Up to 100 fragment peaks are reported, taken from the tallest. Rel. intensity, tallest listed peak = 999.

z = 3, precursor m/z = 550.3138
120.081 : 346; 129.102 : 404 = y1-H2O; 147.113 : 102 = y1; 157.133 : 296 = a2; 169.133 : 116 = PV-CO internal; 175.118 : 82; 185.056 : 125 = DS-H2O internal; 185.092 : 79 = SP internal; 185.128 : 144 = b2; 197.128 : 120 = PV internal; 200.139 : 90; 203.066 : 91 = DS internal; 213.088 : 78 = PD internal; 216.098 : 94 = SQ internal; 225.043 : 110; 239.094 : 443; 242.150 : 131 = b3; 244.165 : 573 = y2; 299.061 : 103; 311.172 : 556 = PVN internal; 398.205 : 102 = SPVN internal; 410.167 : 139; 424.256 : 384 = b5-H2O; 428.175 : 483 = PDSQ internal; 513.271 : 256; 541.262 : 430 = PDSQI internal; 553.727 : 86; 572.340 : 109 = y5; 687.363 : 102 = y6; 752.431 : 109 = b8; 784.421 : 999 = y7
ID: IAGLSPVNIPDSQIPK
Chance of being right: 99%
PTMs: none; Elemental formula: C74H125N19O23; Calculated mass: 1647.9196 Da; Explained intensity: 77%; Bonds covered: 8 of 15; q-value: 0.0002; Precursor neutral mass: 1647.920 Da

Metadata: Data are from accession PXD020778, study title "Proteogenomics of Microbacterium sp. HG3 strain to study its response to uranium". The specimen is from Microbacterium sp. Experimental condition: strain: HG3. Enzymatic digestion was performed using trypsin. The mass spectrometer used for acquisition was Q Exactive HF.